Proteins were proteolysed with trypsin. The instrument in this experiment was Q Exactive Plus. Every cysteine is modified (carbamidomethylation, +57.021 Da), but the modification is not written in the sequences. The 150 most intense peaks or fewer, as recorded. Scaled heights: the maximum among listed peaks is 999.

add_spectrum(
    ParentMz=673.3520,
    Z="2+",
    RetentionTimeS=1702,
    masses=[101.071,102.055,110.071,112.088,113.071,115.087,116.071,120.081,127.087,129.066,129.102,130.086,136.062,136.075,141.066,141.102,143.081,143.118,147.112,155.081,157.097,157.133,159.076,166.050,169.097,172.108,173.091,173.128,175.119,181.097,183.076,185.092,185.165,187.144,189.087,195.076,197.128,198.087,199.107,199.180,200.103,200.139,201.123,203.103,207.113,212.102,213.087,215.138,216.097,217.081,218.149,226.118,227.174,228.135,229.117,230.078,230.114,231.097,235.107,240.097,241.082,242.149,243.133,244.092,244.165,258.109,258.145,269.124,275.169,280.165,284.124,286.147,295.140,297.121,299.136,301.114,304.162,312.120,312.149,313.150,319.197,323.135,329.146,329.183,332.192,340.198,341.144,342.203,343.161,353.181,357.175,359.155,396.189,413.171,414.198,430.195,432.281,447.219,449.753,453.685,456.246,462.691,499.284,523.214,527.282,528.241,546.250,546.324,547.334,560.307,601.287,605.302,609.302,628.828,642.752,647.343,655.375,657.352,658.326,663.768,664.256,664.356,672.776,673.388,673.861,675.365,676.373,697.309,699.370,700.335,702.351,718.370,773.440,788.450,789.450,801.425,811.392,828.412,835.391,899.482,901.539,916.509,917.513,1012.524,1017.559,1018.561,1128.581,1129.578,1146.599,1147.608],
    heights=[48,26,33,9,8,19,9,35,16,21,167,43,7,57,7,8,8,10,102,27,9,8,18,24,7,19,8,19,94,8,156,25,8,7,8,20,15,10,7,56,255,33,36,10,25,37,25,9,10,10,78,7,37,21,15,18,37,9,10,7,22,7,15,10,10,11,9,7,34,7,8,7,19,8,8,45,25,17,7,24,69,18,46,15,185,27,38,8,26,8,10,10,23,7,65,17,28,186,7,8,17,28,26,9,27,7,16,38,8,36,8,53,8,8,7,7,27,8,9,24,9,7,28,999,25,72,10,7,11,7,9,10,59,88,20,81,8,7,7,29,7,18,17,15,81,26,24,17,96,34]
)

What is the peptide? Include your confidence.
AQETQLENITAK [99%]

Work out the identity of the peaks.
147.11	y(1)
218.15	y(2)
319.20	y(3)
432.28	y(4)
546.32	y(5)
675.37	y(6)
788.45	y(7)
916.51	y(8)
1017.56	y(9)
1146.60	y(10)
200.10	b(2)
329.15	b(3)
430.20	b(4)
129.10	y(1)-H2O
130.09	y(1)-NH3
200.14	y(2)-H2O
201.12	y(2)-NH3
657.35	y(6)-H2O
329.18	y(6)-H2O²⁺
899.48	y(8)-NH3
449.75	y(8)-H2O²⁺
1128.58	y(10)-H2O
628.83	y(11)-H2O²⁺
183.08	b(2)-NH3
312.12	b(3)-NH3
413.17	b(4)-NH3
172.11	a(2)
341.14	int(QET-H2O)
357.18	int(LEN)
359.16	int(QET)
101.07	immonium Q
102.06	immonium E
676.37	y(6) iso1
789.45	y(7) iso1
917.51	y(8) iso1
1018.56	y(9) iso1
1129.58	y(10)-H2O iso1
1147.61	y(10) iso1

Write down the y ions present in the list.
y1, y2, y3, y4, y5, y6, y7, y8, y9 and y10.

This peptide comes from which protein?
DNA topoisomerase 1 (PHATR_13384, B5Y3I3), residues 458 to 469.

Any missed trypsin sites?
Missed cleavages: none.